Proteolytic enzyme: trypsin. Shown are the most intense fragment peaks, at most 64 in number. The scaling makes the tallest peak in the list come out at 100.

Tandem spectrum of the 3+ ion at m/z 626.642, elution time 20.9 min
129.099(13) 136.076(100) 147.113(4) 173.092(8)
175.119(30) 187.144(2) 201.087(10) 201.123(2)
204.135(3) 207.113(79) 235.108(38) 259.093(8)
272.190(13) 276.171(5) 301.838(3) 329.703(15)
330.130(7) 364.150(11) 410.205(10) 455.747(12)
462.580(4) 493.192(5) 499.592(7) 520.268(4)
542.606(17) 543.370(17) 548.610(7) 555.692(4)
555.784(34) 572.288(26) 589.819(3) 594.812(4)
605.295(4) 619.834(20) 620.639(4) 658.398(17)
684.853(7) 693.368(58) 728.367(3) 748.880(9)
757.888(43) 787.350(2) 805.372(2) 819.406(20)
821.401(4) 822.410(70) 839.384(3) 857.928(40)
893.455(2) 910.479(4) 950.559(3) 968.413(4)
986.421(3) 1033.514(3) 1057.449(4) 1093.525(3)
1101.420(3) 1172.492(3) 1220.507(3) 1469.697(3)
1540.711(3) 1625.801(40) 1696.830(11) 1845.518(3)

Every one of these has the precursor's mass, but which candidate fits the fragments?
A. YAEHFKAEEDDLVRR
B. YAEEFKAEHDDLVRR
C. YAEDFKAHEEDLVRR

B, peptide YAEEFKAEHDDLVRR.

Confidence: high
Fragment matches: imm. Y at 136.076, internal AE-CO at 173.092, y1 at 175.119, internal AE at 201.087, a2 at 207.113, b2 at 235.108, internal EE at 259.093, y4²⁺ at 272.190, internal FK at 276.171, y5²⁺ at 329.703, internal AEE at 330.130, b3 at 364.150, y7²⁺ at 455.747, b4 at 493.192, y8²⁺ at 520.268, y4 at 543.370, y13³⁺ at 548.610, y9²⁺ at 555.784, y14³⁺ at 572.288, y10²⁺ at 619.834, parent-H2O³⁺ at 620.639, y5 at 658.398, y11-NH3²⁺ at 684.853, y11²⁺ at 693.368, y12-H2O²⁺ at 748.880, y12²⁺ at 757.888, y13²⁺ at 822.410, b7 at 839.384, y14²⁺ at 857.928, y7-NH3 at 893.455, y7 at 910.479, y13-H2O at 1625.801, y14-H2O at 1696.830